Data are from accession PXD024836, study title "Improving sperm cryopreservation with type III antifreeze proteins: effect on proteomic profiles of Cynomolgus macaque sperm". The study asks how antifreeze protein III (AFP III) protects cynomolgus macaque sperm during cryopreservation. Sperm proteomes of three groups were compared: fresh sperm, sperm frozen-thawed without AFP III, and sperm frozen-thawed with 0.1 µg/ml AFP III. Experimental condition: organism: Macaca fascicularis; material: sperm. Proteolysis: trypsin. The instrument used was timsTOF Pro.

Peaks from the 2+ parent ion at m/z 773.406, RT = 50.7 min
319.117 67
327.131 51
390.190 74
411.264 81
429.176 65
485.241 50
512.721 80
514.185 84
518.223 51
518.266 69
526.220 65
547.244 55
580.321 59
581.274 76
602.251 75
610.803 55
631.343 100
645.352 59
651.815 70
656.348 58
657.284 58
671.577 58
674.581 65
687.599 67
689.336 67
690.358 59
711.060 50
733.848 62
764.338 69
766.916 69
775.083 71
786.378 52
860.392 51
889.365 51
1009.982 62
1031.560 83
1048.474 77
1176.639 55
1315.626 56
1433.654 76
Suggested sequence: QGNATALFILPSEGK
P(correct): 0.35
Measured neutral mass: 1544.797 Da
Interpreted peaks: {"526.220": "b6-NH3", "656.348": "b7", "786.378": "b8-NH3"}